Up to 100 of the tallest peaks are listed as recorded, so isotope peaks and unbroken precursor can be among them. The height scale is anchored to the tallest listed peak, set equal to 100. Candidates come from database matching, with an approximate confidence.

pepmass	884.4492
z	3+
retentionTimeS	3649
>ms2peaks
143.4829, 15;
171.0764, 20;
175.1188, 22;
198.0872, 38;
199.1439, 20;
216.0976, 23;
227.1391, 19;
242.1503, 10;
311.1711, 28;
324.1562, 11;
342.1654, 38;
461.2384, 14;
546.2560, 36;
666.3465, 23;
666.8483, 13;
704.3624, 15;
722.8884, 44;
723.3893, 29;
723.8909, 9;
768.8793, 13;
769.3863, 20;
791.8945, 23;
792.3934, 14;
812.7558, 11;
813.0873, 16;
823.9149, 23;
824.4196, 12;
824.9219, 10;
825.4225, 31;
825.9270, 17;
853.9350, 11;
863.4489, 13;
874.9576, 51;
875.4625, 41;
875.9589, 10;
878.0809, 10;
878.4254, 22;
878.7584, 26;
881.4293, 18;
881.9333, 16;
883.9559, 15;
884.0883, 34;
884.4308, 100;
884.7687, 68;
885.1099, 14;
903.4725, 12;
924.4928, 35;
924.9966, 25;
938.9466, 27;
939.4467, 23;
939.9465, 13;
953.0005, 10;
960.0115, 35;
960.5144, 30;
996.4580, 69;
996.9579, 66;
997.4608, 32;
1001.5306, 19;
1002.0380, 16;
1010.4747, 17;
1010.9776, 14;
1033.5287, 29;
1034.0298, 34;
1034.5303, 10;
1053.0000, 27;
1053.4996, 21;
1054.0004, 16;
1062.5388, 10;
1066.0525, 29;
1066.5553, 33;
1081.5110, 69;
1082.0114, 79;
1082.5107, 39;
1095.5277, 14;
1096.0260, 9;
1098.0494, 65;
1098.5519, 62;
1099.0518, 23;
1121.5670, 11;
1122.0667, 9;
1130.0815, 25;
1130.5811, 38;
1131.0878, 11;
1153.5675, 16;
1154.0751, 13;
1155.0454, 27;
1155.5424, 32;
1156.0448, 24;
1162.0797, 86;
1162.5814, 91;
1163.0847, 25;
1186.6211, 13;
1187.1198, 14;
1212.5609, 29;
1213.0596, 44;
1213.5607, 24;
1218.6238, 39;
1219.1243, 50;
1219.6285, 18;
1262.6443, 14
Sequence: [Carbamidomethyl]-ASIQEM[Oxidation]AVVLEGAQC[Carbamidomethyl]IIGYRVDR
Posterior probability: 0.75
Other possibilities: another sequence or form 0.25
Precursor neutral mass: 2650.326 Da
Marked peaks:
175.1188: y1
704.3624: y12++
768.8793: y13++
825.4225: y14++
874.9576: y15++
924.4928: y16++
960.0115: y17++
1033.5287: y18++
1098.0494: y19++
1162.0797: y20++
1218.6238: y21++
812.7558: y21+++
216.0976: b2
1262.6443: y10-NH3
1001.5306: y18-CH4SO++
1066.0525: y19-CH4SO++
1130.0815: y20-CH4SO++
1153.5675: y20-NH3++
1186.6211: y21-CH4SO++
198.0872: b2-H2O
311.1711: b3-H2O
769.3863: y13++ isotope
813.0873: y21+++ isotope
825.9270: y14++ isotope
875.4625: y15++ isotope
875.9589: y15++ 2nd isotope
924.9966: y16++ isotope
960.5144: y17++ isotope
1002.0380: y18-CH4SO++ isotope
1034.0298: y18++ isotope
1034.5303: y18++ 2nd isotope
1066.5553: y19-CH4SO++ isotope
1098.5519: y19++ isotope
1099.0518: y19++ 2nd isotope
1130.5811: y20-CH4SO++ isotope
1131.0878: y20-CH4SO++ 2nd isotope
1154.0751: y20-NH3++ isotope
1162.5814: y20++ isotope
1163.0847: y20++ 2nd isotope
1187.1198: y21-CH4SO++ isotope
1219.1243: y21++ isotope
1219.6285: y21++ 2nd isotope

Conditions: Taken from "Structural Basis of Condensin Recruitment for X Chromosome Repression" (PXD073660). Derived from Caenorhabditis elegans. Conditions of this sample: treatment: BS3 cross-linking; dose: 0.5 mM BS3; extract: in-gel trypsin digest of cross-linked bands. For digestion, trypsin was used. The measurements were made on Orbitrap Ascend.